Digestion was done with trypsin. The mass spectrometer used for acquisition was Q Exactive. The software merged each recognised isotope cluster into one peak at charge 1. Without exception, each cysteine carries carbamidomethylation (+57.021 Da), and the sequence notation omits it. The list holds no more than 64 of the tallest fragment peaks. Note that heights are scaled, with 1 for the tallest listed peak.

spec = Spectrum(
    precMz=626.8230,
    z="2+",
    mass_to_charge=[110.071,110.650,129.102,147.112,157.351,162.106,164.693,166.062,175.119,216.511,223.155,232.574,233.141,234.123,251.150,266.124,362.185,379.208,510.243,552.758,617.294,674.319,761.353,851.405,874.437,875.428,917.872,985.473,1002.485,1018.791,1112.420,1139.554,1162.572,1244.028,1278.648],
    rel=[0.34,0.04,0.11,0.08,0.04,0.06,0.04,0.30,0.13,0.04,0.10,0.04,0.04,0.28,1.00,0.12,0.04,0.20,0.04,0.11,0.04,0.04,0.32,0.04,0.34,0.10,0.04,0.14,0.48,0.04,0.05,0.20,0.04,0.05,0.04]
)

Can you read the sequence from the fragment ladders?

Precursor m/z 626.8230, charge 2+, neutral mass 1251.631 Da.

y ions read from the C-terminal end; the starting point is water plus a proton (19.018):
y1 175.119: +156.101 = R
y ion 617.294: +442.175 = a gap that this step does not resolve
y ion 674.319: +57.025 = G
y ion 761.353: +87.034 = S
y ion 874.437: +113.084 = L/I
y ion 1139.554: +265.117 = a gap that could be H + Q
Delta (MH+ - last y): 113.08 = L/I

b series, N-terminal end first, starting from the mass of a proton (1.007):
b2 251.150: +250.143 = a gap that could be H + L/I
b3 379.208: +128.058 = Q

The complement of y 1139.554 lies 137.06 from b 251.150: H

From these steps alone: LHQLSG(442.175 Da)R. L = Leu or Ile.

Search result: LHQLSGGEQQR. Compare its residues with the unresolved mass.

442.175: GEQQ, 442.181 by calculation
Calculated mass 1251.632 Da; observed 1251.631 Da.

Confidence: 0.99
Peaks accounted for:
251.150  b2
874.437  y8
110.071  imm(H)
761.353  y7
379.208  b3
1139.554  y10
985.473  y9-NH3
175.119  y1
266.124  int(HQ)
223.155  a2
233.141  b2-H2O
362.185  b3-NH3
674.319  y6
617.294  y5